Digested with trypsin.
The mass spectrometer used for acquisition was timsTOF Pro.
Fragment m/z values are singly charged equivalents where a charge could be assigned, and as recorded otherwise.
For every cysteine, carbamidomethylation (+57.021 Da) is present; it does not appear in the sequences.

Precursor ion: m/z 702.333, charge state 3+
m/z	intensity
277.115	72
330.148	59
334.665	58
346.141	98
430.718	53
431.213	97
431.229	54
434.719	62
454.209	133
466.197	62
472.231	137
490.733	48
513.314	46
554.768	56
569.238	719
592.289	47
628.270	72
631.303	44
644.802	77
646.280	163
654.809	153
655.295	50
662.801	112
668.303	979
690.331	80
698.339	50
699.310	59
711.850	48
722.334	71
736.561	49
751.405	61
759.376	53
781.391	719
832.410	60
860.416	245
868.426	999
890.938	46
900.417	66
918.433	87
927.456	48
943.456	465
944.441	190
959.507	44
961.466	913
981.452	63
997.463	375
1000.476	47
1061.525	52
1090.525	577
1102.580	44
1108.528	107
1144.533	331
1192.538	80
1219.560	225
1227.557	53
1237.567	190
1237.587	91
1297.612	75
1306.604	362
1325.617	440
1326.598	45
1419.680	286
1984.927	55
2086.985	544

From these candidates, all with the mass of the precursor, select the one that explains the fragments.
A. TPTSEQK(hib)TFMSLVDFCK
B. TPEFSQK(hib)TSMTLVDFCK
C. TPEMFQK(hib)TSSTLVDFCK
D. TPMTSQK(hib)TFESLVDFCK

TPMTSQK(hib)TFESLVDFCK, labeled D.

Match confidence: 0.90
Peak annotations: 454.209 -> y3+, 569.238 -> y4+, 668.303 -> y5+, 781.391 -> y6+, 868.426 -> y7+, 434.719 -> y7++, 997.463 -> y8+, 1144.533 -> y9+, 330.148 -> b3+, 646.280 -> b6+, 860.416 -> b7+, 430.718 -> b7++, 961.466 -> b8+, 1108.528 -> b9+, 554.768 -> b9++, 1237.587 -> b10+, 662.801 -> b11++, 490.733 -> y8-NH3++, 1227.557 -> y10-H2O+, 628.270 -> b6-H2O+, 943.456 -> b8-H2O+, 944.441 -> b8-NH3+, 472.231 -> b8-H2O++, 1090.525 -> b9-H2O+, 1219.560 -> b10-H2O+, 1306.604 -> b11-H2O+, 1419.680 -> b12-H2O+, 890.938 -> b15-H2O++